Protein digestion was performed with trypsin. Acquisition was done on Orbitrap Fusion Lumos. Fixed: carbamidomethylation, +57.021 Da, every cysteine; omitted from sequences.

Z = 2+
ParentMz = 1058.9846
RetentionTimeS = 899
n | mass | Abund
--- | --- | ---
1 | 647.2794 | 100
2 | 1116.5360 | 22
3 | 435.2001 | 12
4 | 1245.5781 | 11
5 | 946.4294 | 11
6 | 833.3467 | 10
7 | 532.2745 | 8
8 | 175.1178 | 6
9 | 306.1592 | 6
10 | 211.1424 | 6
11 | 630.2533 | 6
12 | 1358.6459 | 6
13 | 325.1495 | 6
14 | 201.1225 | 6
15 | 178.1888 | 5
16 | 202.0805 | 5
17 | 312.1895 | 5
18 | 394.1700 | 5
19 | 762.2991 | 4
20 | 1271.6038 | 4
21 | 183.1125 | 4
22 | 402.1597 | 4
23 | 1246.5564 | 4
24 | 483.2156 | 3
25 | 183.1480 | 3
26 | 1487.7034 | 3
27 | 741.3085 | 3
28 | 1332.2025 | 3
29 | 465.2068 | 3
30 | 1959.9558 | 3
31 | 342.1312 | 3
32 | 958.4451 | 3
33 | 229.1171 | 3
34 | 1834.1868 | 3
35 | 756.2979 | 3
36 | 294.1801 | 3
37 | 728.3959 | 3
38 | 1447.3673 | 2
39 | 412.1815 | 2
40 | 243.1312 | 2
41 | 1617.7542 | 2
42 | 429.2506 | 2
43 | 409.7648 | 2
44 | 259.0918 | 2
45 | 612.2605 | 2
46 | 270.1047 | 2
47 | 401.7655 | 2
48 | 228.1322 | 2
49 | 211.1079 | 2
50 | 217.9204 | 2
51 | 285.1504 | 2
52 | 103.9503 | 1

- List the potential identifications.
  EVNSAEELEGLIADPDEMR (0.99)

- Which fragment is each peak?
  175.1178 (y1), 201.1225 (a2), 202.0805 (internal-NS), 211.1079 (b2-H2O), 229.1171 (b2), 243.1312 (internal-EL), 259.0918 (internal-EE), 306.1592 (y2), 325.1495 (b3-H2O), 342.1312 (internal-PDE), 402.1597 (internal-NSAE), 412.1815 (b4-H2O), 435.2001 (y3), 483.2156 (b5-H2O), 612.2605 (b6-H2O), 630.2533 (y5-NH3), 647.2794 (y5), 741.3085 (b7-H2O), 762.2991 (y6), 833.3467 (y7), 946.4294 (y8), 1116.5360 (y10), 1245.5781 (y11), 1358.6459 (y12), 1487.7034 (y13)

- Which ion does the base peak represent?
  You are looking at y5 at m/z 647.2794, which corresponds to the last 5 residues (PDEMR), charge 1+.

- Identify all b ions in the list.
  b2.

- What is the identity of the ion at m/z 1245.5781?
  The ion y11 accounts for m/z 1245.5781: the last 11 residues (EGLIADPDEMR), charge 1+.